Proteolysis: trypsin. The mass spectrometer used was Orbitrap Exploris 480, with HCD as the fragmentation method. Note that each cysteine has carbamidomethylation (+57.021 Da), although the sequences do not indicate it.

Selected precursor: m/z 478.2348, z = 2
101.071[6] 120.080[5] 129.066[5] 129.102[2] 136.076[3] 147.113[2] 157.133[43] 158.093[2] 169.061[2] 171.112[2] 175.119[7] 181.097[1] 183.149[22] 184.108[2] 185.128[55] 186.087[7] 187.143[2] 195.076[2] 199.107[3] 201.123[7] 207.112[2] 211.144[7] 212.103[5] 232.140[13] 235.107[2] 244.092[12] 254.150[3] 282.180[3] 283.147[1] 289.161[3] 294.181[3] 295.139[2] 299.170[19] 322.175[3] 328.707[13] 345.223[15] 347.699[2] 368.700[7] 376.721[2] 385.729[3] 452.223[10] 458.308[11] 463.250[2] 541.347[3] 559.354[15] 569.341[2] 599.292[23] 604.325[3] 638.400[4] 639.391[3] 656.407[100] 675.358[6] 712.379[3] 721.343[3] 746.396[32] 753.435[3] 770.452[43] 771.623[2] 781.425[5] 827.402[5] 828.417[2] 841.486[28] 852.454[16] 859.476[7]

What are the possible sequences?
GADIFYGGR
Match probability: 0.99
Other possibilities: none

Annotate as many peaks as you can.
599.292 is y5, 232.140 is y2, 244.092 is b3, 452.223 is y4, 175.119 is y1, 101.071 is a2, 129.066 is b2, 827.402 is y7, 120.080 is imm(F), 289.161 is y3, 712.379 is y6, 136.076 is imm(Y), 158.093 is y1-NH3
Another precursor seems to contribute: IANPTILGR (2+), giving 185.128 is b2, 299.170 is b3, 345.223 is y3, 458.308 is y4, 559.354 is y5, 656.407 is y6, 770.452 is y7, 841.486 is y8